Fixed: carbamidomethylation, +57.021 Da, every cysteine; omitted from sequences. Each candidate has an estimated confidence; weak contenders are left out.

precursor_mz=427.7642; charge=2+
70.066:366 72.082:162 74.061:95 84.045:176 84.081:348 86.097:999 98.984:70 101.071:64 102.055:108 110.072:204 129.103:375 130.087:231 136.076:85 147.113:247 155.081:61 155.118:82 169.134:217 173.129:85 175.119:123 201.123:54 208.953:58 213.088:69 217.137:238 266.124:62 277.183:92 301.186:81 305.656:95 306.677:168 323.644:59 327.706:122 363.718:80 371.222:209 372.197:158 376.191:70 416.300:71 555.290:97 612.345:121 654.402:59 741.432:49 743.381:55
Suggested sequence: LSTHLRK [very strong, 99%]
Modifications: none | Formula: C37H67N13O10 | Calculated mass: 853.5134 Da | Precursor mass error: +0.5 ppm | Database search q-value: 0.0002 | Taxon: Mus musculus | Neutral mass: 853.514 Da | Residues the ladder does not order: L5-R6
Peak assignments: immonium T 74.06, immonium K-NH3 84.08, immonium L/I 86.10, immonium H 110.07, y1-H2O 129.10, y1-NH3 130.09, y1 147.11, a2 173.13, b2 201.12, y4++ 277.18, y5++ 327.71, y6++ 371.22, y3 416.30, y5 654.40, y6 741.43

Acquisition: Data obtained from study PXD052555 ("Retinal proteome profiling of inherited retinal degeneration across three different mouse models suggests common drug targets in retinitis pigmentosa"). Species sampled: Mus musculus. Retinal proteomes of inherited retinal degeneration mouse models were compared with age- and sex-matched wild-type mice to find shared disease pathways and possible drug targets in retinitis pigmentosa. This set holds the rd10 cohort reared in darkness to postnatal day 28, then moved to cyclic light and sampled at postnatal day 38, with 6 rd10 and 6 wild-type retinas analysed by data-dependent acquisition. Recorded for this sample: material: retina; genotype: Pde6b rd10 homozygous; health: retinitis pigmentosa model; time: postnatal day 38; setting: dark rearing to postnatal day 28, then cyclic light rearing for 9 days; sex: male. Protease for the digest: trypsin. MS/MS on Q Exactive, fragmentation by HCD.